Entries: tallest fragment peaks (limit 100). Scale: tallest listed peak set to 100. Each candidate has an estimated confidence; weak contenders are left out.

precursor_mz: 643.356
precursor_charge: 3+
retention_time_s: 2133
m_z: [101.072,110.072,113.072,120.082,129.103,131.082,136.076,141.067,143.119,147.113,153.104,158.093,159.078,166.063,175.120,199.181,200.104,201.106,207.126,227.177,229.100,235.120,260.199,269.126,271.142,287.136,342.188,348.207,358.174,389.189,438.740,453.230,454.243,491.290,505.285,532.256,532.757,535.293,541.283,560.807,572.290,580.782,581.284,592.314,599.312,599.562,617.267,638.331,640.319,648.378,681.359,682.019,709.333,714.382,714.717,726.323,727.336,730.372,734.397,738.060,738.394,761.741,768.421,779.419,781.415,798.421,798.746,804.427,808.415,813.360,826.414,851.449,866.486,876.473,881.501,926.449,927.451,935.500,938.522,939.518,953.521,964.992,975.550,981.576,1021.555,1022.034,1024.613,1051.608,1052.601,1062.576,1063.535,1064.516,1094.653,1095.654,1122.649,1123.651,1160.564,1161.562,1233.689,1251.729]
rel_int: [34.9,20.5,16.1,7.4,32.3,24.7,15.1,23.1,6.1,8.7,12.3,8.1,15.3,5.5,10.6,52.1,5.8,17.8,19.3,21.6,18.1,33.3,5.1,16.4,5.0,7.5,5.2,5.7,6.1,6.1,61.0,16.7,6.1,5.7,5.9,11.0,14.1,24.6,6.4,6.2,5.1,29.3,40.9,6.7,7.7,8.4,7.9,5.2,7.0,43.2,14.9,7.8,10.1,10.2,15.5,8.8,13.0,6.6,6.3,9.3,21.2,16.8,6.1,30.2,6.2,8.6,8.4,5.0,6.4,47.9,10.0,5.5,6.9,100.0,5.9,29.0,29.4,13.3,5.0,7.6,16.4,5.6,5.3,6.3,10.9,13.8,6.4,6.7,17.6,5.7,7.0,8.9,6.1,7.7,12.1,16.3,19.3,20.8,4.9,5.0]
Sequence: IISFKNYSVPMIGSMIK - almost certain
Modifications: none
Theoretical neutral mass: 1927.0311 Da
Explained intensity: 33%
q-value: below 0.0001
Taxon: Acididesulfobacillus acetoxydans
Stretches of unproven order: S3-F4, K5-Y7, G13-M15
Peak annotations: 876.47 -> y8; 438.74 -> y8 2+; 199.18 -> a2; 648.38 -> y6; 129.10 -> y1-H2O; 779.42 -> y7; 535.29 -> y5; 227.18 -> b2; 953.52 -> b8; 136.08 -> Imm-Y; 935.50 -> b8-H2O; 826.41 -> b15-NH3 2+; 147.11 -> y1; 120.08 -> Imm-F; 866.49 -> b7; 734.40 -> y13 2+; 389.19 -> int. MIGS; 1062.58 -> y10; 851.45 -> y15 2+; 975.55 -> y9; 342.19 -> int. PMI; 260.20 -> y2
Looks chimeric with: GTQAAVLVDRFHIPHISTGDMFR/4 at m/z 642.84, with 159.08 -> b2; 175.12 -> y1; 287.14 -> b3; 358.17 -> b4; 453.23 -> y3; 726.32 -> y6; 813.36 -> y7; 926.45 -> y8; 1160.56 -> y10

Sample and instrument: Sampled organism(s): Acididesulfobacillus acetoxydans. The sample: strain: DSM 29876; material: cells; medium: anoxic basal medium with glycerol and yeast extract; time: mid-exponential phase; treatment: sulfate as electron acceptor (20 mM sulfate). Enzymatic digestion was performed using trypsin. Fragment spectra were generated by HCD and measured on Orbitrap Exploris 480.